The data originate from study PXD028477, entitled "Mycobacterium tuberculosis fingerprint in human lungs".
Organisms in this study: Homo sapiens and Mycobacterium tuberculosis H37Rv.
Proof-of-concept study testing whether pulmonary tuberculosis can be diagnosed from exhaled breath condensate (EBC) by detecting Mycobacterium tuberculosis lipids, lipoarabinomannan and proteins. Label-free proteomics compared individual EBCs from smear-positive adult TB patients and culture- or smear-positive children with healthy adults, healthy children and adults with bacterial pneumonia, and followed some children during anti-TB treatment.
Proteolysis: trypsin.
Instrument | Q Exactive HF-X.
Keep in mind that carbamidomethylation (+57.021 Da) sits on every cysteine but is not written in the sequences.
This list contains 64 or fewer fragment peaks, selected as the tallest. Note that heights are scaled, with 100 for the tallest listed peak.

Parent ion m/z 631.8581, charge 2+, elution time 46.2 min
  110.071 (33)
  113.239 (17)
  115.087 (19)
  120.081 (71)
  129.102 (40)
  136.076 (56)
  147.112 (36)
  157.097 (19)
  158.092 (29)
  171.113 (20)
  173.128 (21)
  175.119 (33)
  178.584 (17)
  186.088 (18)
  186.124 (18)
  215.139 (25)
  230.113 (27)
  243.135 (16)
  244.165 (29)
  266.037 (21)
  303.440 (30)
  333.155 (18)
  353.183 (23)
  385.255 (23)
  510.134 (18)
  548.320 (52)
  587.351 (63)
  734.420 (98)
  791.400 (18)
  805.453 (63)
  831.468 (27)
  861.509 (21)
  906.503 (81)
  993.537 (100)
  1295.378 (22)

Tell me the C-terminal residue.
Arginine, written R.

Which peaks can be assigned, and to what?
175.119: y1 +R | 385.255: y3 +PL | 548.320: y4 +Y | 734.420: y6 +SV | 805.453: y7 +A | 906.503: y8 +T | 993.537: y9 +S | 157.097: b2 +VG | 158.092: y1-NH3 | 129.102: a2 | 171.113: internal GL | 136.076: Y immonium

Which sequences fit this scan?
VGLSTASVYPLR
Probability: 99%
Alternatives: -

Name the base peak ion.
m/z 993.537 is labelled y9, which refers to the last 9 residues (STASVYPLR), charge 1+.

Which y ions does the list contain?
y1, y3, y4, y6, y7, y8 and y9.

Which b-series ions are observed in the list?
b2.